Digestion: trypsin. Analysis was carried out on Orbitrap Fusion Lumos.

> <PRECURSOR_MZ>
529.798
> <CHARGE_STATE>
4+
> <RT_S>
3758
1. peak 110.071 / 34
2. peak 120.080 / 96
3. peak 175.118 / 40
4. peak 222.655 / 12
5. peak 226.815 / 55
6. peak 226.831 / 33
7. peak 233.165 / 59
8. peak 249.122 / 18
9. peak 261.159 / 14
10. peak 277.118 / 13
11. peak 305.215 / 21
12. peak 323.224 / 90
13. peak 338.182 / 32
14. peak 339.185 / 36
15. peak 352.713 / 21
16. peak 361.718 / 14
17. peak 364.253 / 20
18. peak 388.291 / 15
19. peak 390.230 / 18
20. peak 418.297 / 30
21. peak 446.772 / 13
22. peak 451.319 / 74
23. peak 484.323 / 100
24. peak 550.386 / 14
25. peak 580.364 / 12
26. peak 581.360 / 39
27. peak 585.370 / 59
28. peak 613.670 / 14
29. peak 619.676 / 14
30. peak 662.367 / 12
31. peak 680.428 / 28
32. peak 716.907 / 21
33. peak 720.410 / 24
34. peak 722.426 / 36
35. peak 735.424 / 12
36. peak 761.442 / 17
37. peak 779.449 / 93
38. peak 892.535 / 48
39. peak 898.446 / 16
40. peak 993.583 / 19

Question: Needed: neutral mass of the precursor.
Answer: 2115.163 Da, i.e. (m/z − 1.00728) × 4.

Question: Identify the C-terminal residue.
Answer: Arginine [R].

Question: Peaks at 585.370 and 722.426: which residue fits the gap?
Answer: The match is histidine (H): gap 137.056, residue mass 137.059.

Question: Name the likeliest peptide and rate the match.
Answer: [+304.2071]-IFEDNSLTIGHTPLVR (near certain)

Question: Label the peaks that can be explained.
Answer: imm. H 110.071; imm. F 120.080; y(1) 175.118; int. FE-CO 249.122; int. FE 277.118; whole tag 305.215; y(6)-H2O++ 352.713; y(6)++ 361.718; y(7)++ 390.230; b(1) 418.297; y(8)++ 446.772; y(4) 484.323; y(5) 585.370; y(6) 722.426; y(7)-H2O 761.442; y(7) 779.449; y(8) 892.535; y(9) 993.583

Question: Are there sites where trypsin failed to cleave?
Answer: The peptide contains none.

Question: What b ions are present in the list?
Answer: b1.